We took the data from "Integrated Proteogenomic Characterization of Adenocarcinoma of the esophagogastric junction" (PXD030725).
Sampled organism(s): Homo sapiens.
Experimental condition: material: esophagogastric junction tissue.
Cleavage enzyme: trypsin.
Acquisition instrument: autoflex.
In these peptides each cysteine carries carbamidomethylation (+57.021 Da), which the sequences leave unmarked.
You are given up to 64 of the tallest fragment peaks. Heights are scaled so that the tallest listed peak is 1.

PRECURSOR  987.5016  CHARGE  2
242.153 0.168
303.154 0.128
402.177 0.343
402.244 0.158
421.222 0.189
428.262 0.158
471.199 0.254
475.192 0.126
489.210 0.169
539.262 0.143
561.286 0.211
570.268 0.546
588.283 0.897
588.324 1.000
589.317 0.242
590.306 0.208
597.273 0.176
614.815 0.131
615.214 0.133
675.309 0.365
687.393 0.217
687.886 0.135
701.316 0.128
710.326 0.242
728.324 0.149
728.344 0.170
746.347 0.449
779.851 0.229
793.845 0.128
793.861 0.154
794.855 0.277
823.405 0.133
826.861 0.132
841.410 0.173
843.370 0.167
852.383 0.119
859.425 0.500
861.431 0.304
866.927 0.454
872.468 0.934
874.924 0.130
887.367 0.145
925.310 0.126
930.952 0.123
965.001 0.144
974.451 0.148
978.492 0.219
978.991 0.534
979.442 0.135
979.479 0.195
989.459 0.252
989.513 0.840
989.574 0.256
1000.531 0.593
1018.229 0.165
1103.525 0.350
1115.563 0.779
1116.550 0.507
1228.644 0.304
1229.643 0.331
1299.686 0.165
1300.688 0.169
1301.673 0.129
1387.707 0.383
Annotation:
y(4)	402.244
y(5)	588.324
y(6)	687.393
y(8)	872.468
y(9)	1000.531
y(10)	1115.563
y(11)	1228.644
y(11)^2	614.815
y(12)	1299.686
y(16)^2	866.927
y(17)^2	930.952
b(2)	242.153
b(3)	402.177
b(4)	489.210
b(5)	588.283
b(6)	675.309
b(7)	746.347
b(8)	859.425
b(9)	974.451
b(4)-H2O	471.199
b(5)-H2O	570.268
b(7)-H2O	728.344
b(8)-H2O	841.410
prec-H2O^2	978.492
prec-NH3^2	978.991
y(11)+i	1229.643
y(12)+i	1300.688
ID: IQCSVSALN[Deamidated]QGQVWIGGR
Certainty: 99%
Alternatives: -
PTMs: deamidation on N9
Theoretical neutral mass: 1972.9789 Da
Error: +4.9 ppm
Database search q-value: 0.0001
From protein: Bone marrow proteoglycan (PRG2, P13727)
Protein positions: 145-162
Order not fixed by the main ion series: G11-Q12, I15-R18